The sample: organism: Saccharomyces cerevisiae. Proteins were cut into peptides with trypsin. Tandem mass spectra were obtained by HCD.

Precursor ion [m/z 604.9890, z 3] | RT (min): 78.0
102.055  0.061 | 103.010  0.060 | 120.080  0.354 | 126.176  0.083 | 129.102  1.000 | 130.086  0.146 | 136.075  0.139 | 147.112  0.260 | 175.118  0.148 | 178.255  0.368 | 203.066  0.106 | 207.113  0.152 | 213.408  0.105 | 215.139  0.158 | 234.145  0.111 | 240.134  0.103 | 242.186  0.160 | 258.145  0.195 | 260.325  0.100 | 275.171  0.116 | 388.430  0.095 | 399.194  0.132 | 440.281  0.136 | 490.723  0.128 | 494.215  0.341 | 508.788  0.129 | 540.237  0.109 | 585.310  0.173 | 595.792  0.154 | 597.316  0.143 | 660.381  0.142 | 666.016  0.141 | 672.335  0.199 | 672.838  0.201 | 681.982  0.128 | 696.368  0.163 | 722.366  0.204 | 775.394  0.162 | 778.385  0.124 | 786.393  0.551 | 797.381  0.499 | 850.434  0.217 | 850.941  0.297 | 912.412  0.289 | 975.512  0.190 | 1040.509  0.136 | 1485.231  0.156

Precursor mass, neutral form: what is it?
Applying (m/z − 1.00728) × 3 yields 1811.945 Da.

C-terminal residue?
Lysine, written K.

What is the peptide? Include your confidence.
LKEVFGVKDPDYFQK
Match confidence: very strong, 99%

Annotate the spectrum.
147.112 y1 +K, 275.171 y2 +Q, 585.310 y4 +YF, 797.381 y6 +PD, 399.194 y6++, 912.412 y7 +D, 1040.509 y8 +K, 672.335 y11++ +FGV, 786.393 y13++ +EV, 850.434 y14++ +K, 242.186 b2 +LK, 508.788 b9++, 696.368 b12++ +PDY, 129.102 y1-H2O, 130.086 y1-NH3, 258.145 y2-NH3, 102.055 imm. E, 120.080 imm. F, 136.075 imm. Y, 672.838 y11++ iso1, 850.941 y14++ iso1

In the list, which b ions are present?
b2, b9 and b12.

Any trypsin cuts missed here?
2 (after K2 and K8).